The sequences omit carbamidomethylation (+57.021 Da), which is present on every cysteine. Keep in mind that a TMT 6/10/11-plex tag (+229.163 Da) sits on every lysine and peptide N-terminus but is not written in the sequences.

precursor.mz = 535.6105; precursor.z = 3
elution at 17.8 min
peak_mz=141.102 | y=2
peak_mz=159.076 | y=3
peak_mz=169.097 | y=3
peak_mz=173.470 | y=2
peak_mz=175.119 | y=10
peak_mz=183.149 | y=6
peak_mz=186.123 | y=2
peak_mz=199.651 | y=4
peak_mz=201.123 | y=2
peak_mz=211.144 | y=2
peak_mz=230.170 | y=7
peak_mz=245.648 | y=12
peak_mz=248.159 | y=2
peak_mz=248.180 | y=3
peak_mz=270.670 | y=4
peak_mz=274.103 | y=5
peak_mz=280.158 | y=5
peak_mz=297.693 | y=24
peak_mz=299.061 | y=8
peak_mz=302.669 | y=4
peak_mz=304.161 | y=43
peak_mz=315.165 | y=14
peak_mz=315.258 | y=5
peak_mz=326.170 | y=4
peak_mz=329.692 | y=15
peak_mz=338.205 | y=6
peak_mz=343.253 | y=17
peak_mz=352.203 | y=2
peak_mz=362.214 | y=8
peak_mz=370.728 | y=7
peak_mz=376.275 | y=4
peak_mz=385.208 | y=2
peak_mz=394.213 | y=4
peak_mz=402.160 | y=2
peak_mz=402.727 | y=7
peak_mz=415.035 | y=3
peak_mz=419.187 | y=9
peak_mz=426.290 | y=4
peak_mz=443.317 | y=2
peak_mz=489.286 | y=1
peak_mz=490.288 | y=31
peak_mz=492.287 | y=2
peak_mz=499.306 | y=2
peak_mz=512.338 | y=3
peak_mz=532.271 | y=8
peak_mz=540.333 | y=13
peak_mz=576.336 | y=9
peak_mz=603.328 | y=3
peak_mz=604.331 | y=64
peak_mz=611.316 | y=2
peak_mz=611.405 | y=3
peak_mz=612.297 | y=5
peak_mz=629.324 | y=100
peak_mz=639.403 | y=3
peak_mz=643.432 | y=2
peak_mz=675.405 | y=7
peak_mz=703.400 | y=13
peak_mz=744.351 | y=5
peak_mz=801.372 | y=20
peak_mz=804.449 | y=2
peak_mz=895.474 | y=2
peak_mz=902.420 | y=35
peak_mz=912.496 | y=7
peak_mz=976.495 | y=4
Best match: IM[+15.9949]NVTGDPIDER
Assignment confidence: very high, 99%
Competing matches: n/a
Chemical formula: C64[13C]4H114N17[15N]O24S
Mass error: +1.1 ppm
Protein: ATP synthase subunit beta (CTHT_0006240, G0RYC9)
Residues: 137-148
Organism: Chaetomium thermophilum
Measured neutral mass: 1603.810 Da
Explained peaks:
629.324 → y5
604.331 → b3
304.161 → y2
902.420 → y8
490.288 → b2
801.372 → y7
343.253 → b1
315.165 → y5^2+
703.400 → b4
540.333 → b3-64
175.119 → y1
576.336 → a3
419.187 → y3
532.271 → y4
675.405 → a4
230.170 → cleaved tag
912.496 → b7-64
183.149 → PI-28 internal
274.103 → TGD internal
744.351 → y6
315.258 → a1
612.297 → y5-17
976.495 → b7
426.290 → b2-64
326.170 → DPI internal
639.403 → b4-64
159.076 → TG internal
402.160 → y3-17
804.449 → b5
201.123 → VT internal
211.144 → PI internal
611.316 → y5-18

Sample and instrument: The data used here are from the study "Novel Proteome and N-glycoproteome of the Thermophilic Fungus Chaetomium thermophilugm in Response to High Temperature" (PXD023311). Species of origin: Thermochaetoides thermophila. Sample conditions: strain: CGMCC 3.17990; material: mycelium; medium: CCM medium; time: 3 days growth; temperature: 30, 50 and 55 °C mixed in one TMT set; fraction: 7. Digested with trypsin. Recorded with HCD fragmentation (instrument: Q Exactive Plus).